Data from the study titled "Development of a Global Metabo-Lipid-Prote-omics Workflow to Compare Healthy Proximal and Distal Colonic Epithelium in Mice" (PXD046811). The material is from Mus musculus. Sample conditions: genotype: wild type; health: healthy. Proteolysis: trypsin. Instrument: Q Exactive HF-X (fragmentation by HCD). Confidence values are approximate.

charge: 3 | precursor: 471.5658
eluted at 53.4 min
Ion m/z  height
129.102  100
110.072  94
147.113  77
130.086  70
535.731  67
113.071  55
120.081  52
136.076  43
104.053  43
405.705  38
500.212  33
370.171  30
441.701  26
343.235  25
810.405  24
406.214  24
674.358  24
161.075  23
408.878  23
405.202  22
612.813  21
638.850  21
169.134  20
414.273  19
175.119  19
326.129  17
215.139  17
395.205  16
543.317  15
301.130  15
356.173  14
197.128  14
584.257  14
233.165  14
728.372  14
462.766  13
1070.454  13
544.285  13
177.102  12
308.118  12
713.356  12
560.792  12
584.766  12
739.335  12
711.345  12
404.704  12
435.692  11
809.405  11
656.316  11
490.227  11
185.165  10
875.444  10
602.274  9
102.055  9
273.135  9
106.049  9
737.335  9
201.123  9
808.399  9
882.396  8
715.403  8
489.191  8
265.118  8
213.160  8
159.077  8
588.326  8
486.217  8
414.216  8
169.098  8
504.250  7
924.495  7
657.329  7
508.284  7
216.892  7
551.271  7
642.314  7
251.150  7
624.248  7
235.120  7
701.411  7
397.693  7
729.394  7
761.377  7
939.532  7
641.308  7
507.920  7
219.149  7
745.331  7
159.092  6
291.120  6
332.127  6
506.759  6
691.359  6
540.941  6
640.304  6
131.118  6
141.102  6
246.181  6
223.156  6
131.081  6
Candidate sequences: {"GMHYLHMEAPVK": "almost certain"}
Monoisotopic mass: 1411.6741 Da
Matched intensity: 59%
Bond coverage: 10 of 11
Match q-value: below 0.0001
Measured neutral mass: 1411.676 Da
Residues the ladder does not order: G1-M2
Peak assignments: immonium E 102.06 | immonium M 104.05 | immonium H 110.07 | y1-H2O+ 129.10 | y1-NH3+ 130.09 | immonium Y 136.08 | internal AP-CO 141.10 | y1+ 147.11 | a2+ 161.08 | internal AP 169.10 | internal PV-CO 169.13 | internal PV 197.13 | internal LH-CO 223.16 | y2+ 246.18 | internal LH 251.15 | internal HY-CO 273.14 | internal HY 301.13 | b3-H2O+ 308.12 | b3+ 326.13 | internal MEA 332.13 | y3+ 343.24 | b6++ 370.17 | y7-NH3++ 397.69 | y7++ 406.21 | y10+++ 408.88 | internal HYL 414.22 | y4+ 414.27 | b7++ 435.69 | b4+ 489.19 | b8++ 500.21 | b9++ 535.73 | y5+ 543.32 | y9++ 544.29 | internal HYLH 551.27 | b10++ 584.26 | b5+ 602.27 | y10++ 612.81 | y6-NH3+ 657.33 | y6+ 674.36 | a6+ 711.35 | b6+ 739.34 | y8+ 924.50 | b9+ 1070.45